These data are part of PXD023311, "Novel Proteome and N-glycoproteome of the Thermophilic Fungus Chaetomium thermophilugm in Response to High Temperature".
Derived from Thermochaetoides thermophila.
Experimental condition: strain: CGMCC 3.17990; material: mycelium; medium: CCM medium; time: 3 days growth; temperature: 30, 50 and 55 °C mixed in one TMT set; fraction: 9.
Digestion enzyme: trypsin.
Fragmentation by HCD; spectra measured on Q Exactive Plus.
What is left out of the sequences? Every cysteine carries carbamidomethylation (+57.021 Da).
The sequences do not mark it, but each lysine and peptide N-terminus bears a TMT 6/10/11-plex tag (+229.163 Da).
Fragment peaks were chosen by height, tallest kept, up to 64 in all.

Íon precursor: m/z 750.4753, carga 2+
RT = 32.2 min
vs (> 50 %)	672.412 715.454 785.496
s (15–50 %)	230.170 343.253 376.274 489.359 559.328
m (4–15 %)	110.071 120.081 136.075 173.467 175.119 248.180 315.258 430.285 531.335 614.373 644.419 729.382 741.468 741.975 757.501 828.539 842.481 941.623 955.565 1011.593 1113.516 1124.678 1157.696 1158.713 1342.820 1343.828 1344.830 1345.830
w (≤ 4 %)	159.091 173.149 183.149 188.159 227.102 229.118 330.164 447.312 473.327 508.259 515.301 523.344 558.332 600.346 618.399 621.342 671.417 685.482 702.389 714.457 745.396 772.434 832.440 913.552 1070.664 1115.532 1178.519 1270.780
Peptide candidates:
1. LSELIPEIK, probability 99%
Chemical formula: C64[13C]8H124N12[15N]2O19
Monoisotopic mass: 1498.9376 Da
Precursor error: -1.1 ppm
Intensity explained: 72%
Bond coverage: 8 of 8
Protein: Signal recognition particle subunit SRP72 (CTHT_0028810, G0S7U1)
Measured neutral mass: 1498.936 Da
Identified fragments:
m/z 715.45: y4
m/z 785.50: b5
m/z 672.41: b4
m/z 230.17: cleaved tag
m/z 376.27: y1
m/z 559.33: b3
m/z 343.25: b1
m/z 489.36: y2
m/z 828.54: y5
m/z 1157.70: y8
m/z 315.26: a1
m/z 1011.59: b7
m/z 941.62: y6
m/z 757.50: a5
m/z 430.29: b2
m/z 741.98: precursor-H2O++ M+1
m/z 741.47: precursor-H2O++
m/z 644.42: a4
m/z 531.34: a3
m/z 1124.68: b8
m/z 1070.66: y7
m/z 618.40: y3
m/z 227.10: internal PE
m/z 330.16: internal SEL